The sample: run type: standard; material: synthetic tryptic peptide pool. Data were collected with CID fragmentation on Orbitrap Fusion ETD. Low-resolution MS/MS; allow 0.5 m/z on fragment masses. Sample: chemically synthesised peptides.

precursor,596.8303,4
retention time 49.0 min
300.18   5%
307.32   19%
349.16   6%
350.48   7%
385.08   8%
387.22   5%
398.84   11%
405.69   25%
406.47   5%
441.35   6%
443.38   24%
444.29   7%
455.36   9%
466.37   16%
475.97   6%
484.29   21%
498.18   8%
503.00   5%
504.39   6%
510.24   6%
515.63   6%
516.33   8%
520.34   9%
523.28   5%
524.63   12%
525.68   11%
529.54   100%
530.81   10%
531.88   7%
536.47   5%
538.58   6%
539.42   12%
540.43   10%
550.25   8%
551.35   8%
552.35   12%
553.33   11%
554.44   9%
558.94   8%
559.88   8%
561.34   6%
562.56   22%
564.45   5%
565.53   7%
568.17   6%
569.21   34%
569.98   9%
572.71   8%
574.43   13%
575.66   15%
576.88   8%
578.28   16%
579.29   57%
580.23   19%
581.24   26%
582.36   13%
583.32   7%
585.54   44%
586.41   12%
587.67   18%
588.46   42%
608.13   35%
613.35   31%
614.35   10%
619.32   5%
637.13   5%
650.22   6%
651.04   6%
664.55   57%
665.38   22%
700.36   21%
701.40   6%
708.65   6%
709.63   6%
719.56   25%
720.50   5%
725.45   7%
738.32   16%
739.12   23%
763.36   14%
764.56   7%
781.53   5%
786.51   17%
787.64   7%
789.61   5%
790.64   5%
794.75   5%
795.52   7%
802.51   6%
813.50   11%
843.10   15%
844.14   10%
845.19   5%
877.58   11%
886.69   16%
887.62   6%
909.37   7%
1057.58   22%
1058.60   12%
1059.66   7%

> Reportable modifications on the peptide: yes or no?
Affirmative: oxidation on M6.

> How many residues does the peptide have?
Residues: 21.

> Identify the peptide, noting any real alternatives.
PMALHM[Oxidation]VLPAHLPFLSPEVLR 95%; or PM[Oxidation]ALHMVLPAHLPFLSPEVLR 5%

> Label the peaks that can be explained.
300.18: b3, 307.32: y5 2+, 387.22: y3, 398.84: b7 2+, 455.36: b8 2+, 516.33: y4, 529.54: y9 2+, 539.42: b10 2+, 550.25: b5, 585.54: y10 2+ or b16-H2O 3+, 608.13: b11 2+, 613.35: y5, 614.35: y5 isotope, 664.55: b12 2+, 700.36: y6, 701.40: y6 isotope, 719.56: y19 3+, 738.32: y13 2+, 763.36: y20 3+, 813.50: y7, 843.10: b15 2+, 877.58: b16-H2O 2+, 886.69: b16 2+, 909.37: b8, 1057.58: y9, 1058.60: y9 isotope

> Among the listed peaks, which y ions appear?
y3, y4, y5, y6, y7, y9, y13, y19 and y20.